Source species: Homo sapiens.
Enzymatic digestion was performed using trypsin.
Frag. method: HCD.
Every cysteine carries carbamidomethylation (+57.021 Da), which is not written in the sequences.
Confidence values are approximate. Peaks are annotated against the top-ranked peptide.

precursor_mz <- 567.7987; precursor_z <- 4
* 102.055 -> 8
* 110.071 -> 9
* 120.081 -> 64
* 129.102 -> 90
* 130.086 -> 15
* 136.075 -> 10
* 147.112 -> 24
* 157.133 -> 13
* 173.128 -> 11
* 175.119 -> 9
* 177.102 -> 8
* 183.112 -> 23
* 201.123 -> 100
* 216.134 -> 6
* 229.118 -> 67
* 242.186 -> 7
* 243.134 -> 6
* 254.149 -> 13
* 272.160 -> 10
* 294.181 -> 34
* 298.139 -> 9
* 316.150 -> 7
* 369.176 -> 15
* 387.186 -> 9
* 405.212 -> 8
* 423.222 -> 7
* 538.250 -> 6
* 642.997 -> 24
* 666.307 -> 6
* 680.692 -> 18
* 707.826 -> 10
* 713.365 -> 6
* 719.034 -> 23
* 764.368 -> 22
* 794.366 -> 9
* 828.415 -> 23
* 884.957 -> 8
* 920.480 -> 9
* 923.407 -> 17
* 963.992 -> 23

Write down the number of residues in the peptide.
Its length is 19 residues.

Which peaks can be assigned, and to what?
m/z 147.11: y_1 +K
m/z 294.18: y_2 +F
m/z 423.22: y_3 +E
m/z 538.25: y_4 +D
m/z 666.31: y_5 +Q
m/z 794.37: y_6 +Q
m/z 923.41: y_7 +E
m/z 707.83: y_11^2
m/z 764.37: y_12^2 +I
m/z 828.42: y_13^2 +K
m/z 884.96: y_14^2 +I
m/z 920.48: y_15^2 +A
m/z 963.99: y_16^2 +S
m/z 643.00: y_16^3
m/z 680.69: y_17^3 +L
m/z 719.03: y_18^3 +D
m/z 229.12: b_2 +ID
m/z 129.10: y_1-H2O
m/z 130.09: y_1-NH3
m/z 405.21: y_3-H2O
m/z 201.12: a_2
m/z 216.13: int. SK
m/z 242.19: int. IK
m/z 243.13: int. IE
m/z 254.15: int. LSA-H2O
m/z 272.16: int. LSA
m/z 298.14: int. DLS-H2O
m/z 316.15: int. DLS
m/z 387.19: int. DLSA
m/z 102.06: imm(E)
m/z 120.08: imm(F)

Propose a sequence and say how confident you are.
{"IDLSAIKIEFSKEQQDEFK": "99%"}